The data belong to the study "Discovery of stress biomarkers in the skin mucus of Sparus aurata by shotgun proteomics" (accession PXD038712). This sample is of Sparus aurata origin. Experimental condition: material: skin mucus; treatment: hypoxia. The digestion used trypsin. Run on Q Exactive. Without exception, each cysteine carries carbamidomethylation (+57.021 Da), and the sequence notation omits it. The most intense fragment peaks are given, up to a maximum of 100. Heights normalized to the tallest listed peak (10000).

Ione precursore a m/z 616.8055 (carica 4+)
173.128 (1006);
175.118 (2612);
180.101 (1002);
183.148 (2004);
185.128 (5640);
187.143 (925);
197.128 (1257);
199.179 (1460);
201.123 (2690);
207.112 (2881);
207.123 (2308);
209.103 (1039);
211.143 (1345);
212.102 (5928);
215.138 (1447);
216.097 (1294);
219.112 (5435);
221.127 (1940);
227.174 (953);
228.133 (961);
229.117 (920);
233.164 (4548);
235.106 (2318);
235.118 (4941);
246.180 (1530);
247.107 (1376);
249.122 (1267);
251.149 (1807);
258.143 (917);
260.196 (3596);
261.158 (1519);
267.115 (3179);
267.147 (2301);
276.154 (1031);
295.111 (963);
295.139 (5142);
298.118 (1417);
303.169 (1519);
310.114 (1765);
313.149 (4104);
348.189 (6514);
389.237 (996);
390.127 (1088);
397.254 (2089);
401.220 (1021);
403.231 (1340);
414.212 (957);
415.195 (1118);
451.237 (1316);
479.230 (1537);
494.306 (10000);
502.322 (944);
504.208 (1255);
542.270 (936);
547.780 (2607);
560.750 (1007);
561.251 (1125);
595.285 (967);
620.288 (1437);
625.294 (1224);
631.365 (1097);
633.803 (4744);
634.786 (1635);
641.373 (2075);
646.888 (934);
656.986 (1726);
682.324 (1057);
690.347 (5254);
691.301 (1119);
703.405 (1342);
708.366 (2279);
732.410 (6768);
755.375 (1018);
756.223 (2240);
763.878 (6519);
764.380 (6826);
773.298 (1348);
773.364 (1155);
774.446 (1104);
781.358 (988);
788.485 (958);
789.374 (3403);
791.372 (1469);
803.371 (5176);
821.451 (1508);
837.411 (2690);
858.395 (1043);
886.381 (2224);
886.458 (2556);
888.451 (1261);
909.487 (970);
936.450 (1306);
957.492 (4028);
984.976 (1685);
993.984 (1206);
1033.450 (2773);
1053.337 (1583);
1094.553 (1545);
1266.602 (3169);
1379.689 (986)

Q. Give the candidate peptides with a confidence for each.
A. LAYMPNTFFIGDHANMFPHLK
Reliability: very high

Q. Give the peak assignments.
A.
m/z 494.306: y4+
m/z 764.380: y13++ isotope
m/z 763.878: y13++
m/z 348.189: b3+
m/z 185.128: b2+
m/z 690.347: y12++
m/z 295.139: int(PNT-H2O)
m/z 633.803: y11++
m/z 313.149: int(PNT)
m/z 957.492: y8+
m/z 260.196: y2+
m/z 1266.602: y11+
m/z 837.411: y14++
m/z 547.780: y9++
m/z 886.458: y7+
m/z 397.254: y3+
m/z 641.373: y5+
m/z 310.114: int(GDH)
m/z 984.976: y17-NH3++
m/z 1094.553: y9+
m/z 479.230: b4+
m/z 791.372: b7+
m/z 451.237: a4+
m/z 936.450: y16-NH3++
m/z 625.294: y11-NH3++
m/z 773.364: b20+++
m/z 781.358: b14-NH3++
m/z 1379.689: y12+
m/z 258.143: y6+++